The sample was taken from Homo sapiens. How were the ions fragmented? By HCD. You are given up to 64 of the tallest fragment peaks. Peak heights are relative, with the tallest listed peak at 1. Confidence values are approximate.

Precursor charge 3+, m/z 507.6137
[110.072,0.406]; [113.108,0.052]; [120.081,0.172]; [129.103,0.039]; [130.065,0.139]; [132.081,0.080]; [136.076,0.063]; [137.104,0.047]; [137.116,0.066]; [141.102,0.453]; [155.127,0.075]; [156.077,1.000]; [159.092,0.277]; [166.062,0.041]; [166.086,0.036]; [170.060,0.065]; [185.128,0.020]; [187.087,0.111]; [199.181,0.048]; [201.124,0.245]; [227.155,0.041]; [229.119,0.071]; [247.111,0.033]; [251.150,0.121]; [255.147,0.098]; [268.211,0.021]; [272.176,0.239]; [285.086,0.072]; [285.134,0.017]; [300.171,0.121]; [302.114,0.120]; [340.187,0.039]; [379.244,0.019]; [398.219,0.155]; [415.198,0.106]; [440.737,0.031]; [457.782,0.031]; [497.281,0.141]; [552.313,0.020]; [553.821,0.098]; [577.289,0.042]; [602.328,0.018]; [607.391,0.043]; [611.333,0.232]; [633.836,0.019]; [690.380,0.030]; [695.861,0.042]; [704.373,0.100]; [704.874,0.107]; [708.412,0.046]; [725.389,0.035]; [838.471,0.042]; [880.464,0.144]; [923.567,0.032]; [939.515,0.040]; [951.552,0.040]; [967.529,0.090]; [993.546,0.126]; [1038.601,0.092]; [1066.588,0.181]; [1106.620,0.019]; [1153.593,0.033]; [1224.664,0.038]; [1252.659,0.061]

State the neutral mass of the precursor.
It is 1519.819 Da, since (m/z − 1.00728) × 3 gives that value.

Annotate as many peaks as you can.
156.08 (y1) | 110.07 (imm. H) | 159.09 (imm. W) | 201.12 (internal SL) | 272.18 (a2) | 611.33 (y11 2+) | 880.46 (y8) | 497.28 (y9 2+) | 993.55 (y9) | 300.17 (b2) | 302.11 (internal WD) | 704.87 (y12 2+ M+1) | 415.20 (b3) | 704.37 (y12 2+) | 553.82 (y10 2+) | 255.15 (y2) | 229.12 (internal DI) | 708.41 (y6) | 695.86 (y12-NH3 2+) | 1153.59 (b10) | 440.74 (y8 2+) | 552.31 (y5) | 1106.62 (y10) | 633.84 (b11 2+) | 602.33 (y11-H2O 2+)

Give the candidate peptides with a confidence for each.
IWDILGDRPSLVH
Probability: 99%

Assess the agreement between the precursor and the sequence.
The m/z calculates to 507.6122, so the error is +3.0 ppm.

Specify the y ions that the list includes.
y1, y2, y5, y6, y8, y9, y10, y11 and y12.